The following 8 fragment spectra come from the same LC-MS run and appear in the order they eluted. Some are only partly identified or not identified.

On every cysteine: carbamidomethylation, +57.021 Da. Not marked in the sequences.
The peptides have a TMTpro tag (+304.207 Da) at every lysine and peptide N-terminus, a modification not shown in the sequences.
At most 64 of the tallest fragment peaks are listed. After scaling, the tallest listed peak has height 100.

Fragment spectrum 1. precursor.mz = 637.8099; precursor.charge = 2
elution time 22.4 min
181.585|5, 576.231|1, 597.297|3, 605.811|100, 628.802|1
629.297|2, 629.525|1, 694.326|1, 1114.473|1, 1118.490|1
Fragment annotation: 605.811 p-CH4SO++, 628.802 p-H2O++, 629.297 p-NH3++, 694.326 y_5
Candidates:
  M[Oxidation]EQYNNR (confidence 60%)

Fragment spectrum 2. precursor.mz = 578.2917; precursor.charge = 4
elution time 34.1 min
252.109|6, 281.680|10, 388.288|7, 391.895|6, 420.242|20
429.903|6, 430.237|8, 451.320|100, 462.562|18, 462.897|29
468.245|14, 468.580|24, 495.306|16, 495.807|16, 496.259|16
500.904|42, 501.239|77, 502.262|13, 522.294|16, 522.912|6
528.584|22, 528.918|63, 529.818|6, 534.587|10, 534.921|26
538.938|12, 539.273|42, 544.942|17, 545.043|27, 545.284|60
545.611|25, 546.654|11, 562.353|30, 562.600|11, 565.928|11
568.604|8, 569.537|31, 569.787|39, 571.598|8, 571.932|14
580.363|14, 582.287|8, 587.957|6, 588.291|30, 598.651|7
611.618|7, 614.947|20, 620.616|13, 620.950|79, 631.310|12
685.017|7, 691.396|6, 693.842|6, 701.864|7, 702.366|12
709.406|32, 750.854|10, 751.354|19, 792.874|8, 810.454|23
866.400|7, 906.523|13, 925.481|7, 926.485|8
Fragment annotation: 281.680 y_2-H2O++, 420.242 b_1, 451.320 y_1, 462.562 b_6+++, 462.897 b_6+++ 13C, 495.306 b_3++, 495.807 b_3++ 13C, 500.904 b_7+++, 529.818 b_4-H3PO4++, 534.587 b_8+++, 562.353 y_2-H2O, 580.363 y_2, 620.616 b_10+++, 691.396 y_3-H2O, 701.864 b_7-H3PO4++, 709.406 y_3, 750.854 b_7++, 751.354 b_7++ 13C, 810.454 y_4, 925.481 y_5, 926.485 y_5 13C
Candidates:
  DKHS[Phospho]NDDTEEK (confidence 99%)
Mass error: +0.8 ppm
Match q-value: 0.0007

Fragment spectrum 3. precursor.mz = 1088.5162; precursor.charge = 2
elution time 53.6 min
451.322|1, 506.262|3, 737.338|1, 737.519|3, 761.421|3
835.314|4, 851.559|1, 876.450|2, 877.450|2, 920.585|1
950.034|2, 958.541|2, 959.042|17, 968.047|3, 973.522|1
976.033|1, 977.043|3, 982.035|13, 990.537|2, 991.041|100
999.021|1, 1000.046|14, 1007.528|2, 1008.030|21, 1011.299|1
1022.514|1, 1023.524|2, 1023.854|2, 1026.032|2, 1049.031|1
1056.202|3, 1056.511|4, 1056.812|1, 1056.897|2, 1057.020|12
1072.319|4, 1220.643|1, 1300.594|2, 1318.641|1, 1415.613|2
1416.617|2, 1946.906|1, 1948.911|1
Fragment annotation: 451.322 y_1, 737.519 b_1, 761.421 y_3, 851.559 b_2, 876.450 y_4, 877.450 y_4 13C, 920.585 b_3-H3PO4, 1300.594 b_5, 1415.613 b_6, 1416.617 b_6 13C
Candidates:
  KNS[Phospho]S[Phospho]DDYM[Oxidation]K (confidence 90%)
Mass error: +1.7 ppm
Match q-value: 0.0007

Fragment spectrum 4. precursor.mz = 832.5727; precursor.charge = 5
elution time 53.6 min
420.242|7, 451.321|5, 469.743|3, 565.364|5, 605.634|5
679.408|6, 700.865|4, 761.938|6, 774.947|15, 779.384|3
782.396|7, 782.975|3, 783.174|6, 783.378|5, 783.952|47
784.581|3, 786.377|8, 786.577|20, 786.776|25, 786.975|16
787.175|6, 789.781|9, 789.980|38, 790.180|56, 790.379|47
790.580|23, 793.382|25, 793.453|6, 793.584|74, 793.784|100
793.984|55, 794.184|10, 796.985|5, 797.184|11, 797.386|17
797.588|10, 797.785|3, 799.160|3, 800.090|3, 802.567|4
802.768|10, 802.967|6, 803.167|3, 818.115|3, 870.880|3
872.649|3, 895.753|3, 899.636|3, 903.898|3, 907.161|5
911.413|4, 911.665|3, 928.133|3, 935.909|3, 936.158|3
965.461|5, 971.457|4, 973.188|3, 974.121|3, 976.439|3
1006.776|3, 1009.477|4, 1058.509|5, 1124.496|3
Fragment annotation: 420.242 b_1, 451.321 y_1, 565.364 y_2, 605.634 y_12+++, 679.408 y_3, 700.865 y_9++, 782.396 y_10++, 793.453 y_4, 965.461 y_13++, 1058.509 y_15++
Candidates:
  DS[Phospho]SRHS[Phospho]NNIYNYQSVDNHYINEHNNNNK (confidence 10%)
  DSS[Phospho]RHS[Phospho]NNIYNYQSVDNHYINEHNNNNK (confidence 10%)
  DSSRHS[Phospho]NNIY[Phospho]NYQSVDNHYINEHNNNNK (confidence 10%)
  DSSRHS[Phospho]NNIYNYQS[Phospho]VDNHYINEHNNNNK (confidence 5%)

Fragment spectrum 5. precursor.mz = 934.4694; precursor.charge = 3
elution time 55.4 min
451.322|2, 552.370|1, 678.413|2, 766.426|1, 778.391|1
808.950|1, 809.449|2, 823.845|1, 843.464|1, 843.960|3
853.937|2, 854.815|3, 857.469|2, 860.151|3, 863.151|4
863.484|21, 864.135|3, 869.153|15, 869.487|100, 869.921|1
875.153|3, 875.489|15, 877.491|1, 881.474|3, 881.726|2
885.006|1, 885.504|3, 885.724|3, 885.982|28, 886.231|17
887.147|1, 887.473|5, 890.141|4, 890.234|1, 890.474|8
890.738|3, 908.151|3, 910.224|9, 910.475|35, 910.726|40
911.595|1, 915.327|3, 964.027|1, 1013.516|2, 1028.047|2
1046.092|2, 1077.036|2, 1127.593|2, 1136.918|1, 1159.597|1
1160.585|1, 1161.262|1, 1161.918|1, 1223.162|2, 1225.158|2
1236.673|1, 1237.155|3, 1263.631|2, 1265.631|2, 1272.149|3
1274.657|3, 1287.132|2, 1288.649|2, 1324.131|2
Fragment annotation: 451.322 y_1, 552.370 y_2, 678.413 y_4-H3PO4, 778.391 b_4, 808.950 b_8++, 809.449 b_8++ 13C, 843.464 b_9-H3PO4++, 887.473 y_9++, 1013.516 b_11++, 1028.047 y_12-H3PO4++, 1077.036 y_12++
Candidates:
  TNEESYKRS[Phospho]IEGS[Phospho]TK (confidence 85%)
Mass error: -0.1 ppm
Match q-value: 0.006

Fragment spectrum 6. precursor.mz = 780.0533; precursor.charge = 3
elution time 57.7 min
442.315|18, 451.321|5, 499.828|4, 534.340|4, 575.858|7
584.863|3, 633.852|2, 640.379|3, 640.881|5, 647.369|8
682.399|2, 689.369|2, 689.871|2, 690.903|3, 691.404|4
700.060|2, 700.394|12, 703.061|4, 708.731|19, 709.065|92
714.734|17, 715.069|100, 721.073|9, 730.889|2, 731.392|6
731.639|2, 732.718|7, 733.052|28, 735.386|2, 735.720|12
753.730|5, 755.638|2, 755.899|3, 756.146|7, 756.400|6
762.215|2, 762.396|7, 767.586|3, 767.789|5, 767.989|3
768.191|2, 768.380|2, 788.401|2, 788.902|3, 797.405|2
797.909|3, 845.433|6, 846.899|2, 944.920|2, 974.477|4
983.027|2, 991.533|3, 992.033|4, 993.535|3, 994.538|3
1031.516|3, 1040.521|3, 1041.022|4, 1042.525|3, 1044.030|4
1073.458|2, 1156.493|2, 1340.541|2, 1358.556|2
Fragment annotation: 442.315 y_2++, 451.321 y_1, 499.828 y_3++, 534.340 y_4-H3PO4++, 584.863 y_5-H3PO4++, 633.852 y_5++, 647.369 b_3, 689.369 y_6-H2O++, 689.871 y_6-H2O++ 13C, 762.396 b_4, 797.405 y_8-H3PO4++, 797.909 y_8-H3PO4++ 13C, 845.433 b_5-H3PO4, 974.477 b_6-H3PO4
Candidates:
  NIDDT[Phospho]ETS[Phospho]DKK (confidence 85%)
Mass error: +2.4 ppm
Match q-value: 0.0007

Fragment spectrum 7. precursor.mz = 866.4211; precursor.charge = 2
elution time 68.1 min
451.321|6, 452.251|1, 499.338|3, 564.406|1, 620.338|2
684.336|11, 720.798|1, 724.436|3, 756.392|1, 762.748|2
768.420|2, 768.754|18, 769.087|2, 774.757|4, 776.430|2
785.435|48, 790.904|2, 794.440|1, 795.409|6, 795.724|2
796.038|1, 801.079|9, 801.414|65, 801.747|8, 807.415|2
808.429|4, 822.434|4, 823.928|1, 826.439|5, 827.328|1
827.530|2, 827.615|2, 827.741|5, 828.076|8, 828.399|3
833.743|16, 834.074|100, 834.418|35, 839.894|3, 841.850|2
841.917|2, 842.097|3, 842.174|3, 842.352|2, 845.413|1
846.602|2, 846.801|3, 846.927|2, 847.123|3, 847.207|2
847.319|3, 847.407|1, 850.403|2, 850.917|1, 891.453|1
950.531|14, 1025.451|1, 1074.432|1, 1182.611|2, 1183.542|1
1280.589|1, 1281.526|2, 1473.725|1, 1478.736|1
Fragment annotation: 451.321 y_1, 452.251 b_1, 564.406 y_2, 684.336 b_3-H3PO4, 724.436 y_3, 834.418 p-CH4SO++, 950.531 y_5, 1182.611 y_7-H3PO4, 1183.542 b_7-H3PO4, 1280.589 y_7, 1281.526 b_7
Candidates:
  M[Oxidation]YS[Phospho]PECIK (confidence 90%)
Mass error: +0.4 ppm
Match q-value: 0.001

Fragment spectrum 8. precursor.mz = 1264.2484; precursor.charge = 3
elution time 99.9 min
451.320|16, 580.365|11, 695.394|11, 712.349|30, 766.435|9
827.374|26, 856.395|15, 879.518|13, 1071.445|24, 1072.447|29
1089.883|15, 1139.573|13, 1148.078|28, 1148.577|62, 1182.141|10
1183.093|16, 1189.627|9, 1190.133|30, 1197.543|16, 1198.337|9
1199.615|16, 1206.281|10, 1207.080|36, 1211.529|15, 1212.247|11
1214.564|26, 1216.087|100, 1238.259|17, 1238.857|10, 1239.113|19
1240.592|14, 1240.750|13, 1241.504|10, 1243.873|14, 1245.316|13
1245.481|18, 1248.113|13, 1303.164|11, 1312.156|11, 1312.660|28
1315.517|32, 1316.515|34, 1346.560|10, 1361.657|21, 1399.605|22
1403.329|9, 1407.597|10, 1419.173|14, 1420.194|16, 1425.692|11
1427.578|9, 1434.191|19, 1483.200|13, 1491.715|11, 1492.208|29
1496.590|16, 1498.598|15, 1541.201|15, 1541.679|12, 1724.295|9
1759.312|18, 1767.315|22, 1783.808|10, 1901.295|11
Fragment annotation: 712.349 b_3, 827.374 b_4, 856.395 y_7, 1071.445 b_6, 1072.447 b_6 13C, 1139.573 b_11-NH3++, 1148.078 b_11++, 1148.577 b_11++ 13C, 1189.627 y_15-H3PO4++, 1197.543 y_10-NH3, 1214.564 y_10, 1315.517 b_8, 1316.515 b_8 13C, 1496.590 y_12
Candidates:
  EYDDEDEDKKDS[Phospho]DMLNSEFFGNR (confidence 90%)
Mass error: +1.6 ppm
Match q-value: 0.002

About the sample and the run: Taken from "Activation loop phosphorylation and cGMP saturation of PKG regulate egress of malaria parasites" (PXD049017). Sample origin: Plasmodium falciparum 3D7. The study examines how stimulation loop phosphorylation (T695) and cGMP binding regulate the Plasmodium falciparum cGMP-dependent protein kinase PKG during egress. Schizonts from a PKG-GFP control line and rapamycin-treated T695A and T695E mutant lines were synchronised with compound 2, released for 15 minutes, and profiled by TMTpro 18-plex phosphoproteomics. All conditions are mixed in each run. The sample: strain: 3D7; material: schizonts; treatment: compound 2 for 2 h then washout for 15 min; extract: phosphopeptides (SMOAC TiO2 and Fe-NTA), high pH reversed-phase fraction; tmt mix: PKG-GFP control, pkg T695A and pkg T695E lines (rapamycin treated), 3 biological x 2 technical replicates; fraction: 4. Proteolysis: trypsin. MS instrument: Orbitrap Eclipse | fragmentation: CID.